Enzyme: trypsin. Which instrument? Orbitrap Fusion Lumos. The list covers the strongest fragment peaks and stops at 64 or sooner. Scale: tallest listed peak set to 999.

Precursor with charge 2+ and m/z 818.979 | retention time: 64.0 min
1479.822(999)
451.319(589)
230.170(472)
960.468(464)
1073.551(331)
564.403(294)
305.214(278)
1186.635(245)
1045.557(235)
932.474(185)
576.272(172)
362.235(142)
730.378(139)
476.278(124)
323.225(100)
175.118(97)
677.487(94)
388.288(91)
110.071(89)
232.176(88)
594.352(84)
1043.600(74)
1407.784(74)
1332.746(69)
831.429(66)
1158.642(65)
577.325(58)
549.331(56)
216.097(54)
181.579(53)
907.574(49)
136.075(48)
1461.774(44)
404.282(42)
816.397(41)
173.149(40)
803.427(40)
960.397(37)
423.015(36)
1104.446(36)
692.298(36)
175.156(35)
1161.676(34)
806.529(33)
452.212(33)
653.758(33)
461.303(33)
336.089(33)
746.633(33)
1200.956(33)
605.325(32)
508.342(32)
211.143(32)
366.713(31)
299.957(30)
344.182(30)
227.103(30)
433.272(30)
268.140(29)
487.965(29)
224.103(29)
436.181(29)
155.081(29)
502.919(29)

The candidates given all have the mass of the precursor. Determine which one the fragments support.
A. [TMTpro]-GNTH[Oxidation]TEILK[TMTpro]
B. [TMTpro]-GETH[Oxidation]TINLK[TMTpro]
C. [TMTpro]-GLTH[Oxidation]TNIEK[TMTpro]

A
b and y ion matches: 14 for A, 5 for B and 3 for C.

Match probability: 90%
Annotated peaks: 110.071 [immonium H], 216.097 [NT internal], 305.214 [tag ion], 344.182 [TEI internal], 362.235 [b1], 451.319 [y1], 476.278 [b2], 549.331 [a3], 564.403 [y2], 577.325 [b3], 677.487 [y3], 730.378 [b4], 803.427 [a5], 806.529 [y4], 831.429 [b5], 907.574 [y5], 932.474 [a6], 960.468 [b6], 1043.600 [y6-NH3], 1045.557 [a7], 1073.551 [b7], 1158.642 [a8], 1161.676 [y7], 1186.635 [b8]